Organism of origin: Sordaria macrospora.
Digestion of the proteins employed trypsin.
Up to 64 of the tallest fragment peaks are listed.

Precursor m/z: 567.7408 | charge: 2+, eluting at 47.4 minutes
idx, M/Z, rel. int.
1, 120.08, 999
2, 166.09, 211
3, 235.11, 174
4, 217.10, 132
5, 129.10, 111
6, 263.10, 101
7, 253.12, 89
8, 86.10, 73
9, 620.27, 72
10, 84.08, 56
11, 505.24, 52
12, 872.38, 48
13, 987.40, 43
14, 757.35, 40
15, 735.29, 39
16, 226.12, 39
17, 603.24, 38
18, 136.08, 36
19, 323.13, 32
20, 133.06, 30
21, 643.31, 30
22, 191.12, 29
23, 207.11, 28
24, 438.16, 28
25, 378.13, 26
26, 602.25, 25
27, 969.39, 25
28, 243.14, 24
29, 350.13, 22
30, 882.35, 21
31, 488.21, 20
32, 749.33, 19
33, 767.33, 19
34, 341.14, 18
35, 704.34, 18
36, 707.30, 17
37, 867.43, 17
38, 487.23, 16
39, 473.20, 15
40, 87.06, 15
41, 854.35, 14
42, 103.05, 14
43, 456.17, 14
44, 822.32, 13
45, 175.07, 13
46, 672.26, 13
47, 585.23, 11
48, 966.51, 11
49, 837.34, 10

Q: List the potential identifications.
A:
  FDDNKFDSF [high, 99%]

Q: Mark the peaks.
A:
| m/z | ion |
|---|---|
| 84.08 | imm. K-NH3 |
| 87.06 | imm. N |
| 120.08 | imm. F |
| 166.09 | y1 |
| 235.11 | a2 |
| 243.14 | int. NK |
| 253.12 | y2 |
| 263.10 | b2 |
| 350.13 | a3 |
| 378.13 | b3 |
| 473.20 | int. DDNK |
| 505.24 | int. DNKF |
| 602.25 | b5-H2O |
| 603.24 | b5-NH3 |
| 620.27 | b5 |
| 643.31 | y5 |
| 749.33 | b6-H2O |
| 757.35 | y6 |
| 767.33 | b6 |
| 872.38 | y7 |
| 882.35 | b7 |
| 969.39 | b8 |
| 987.40 | y8 |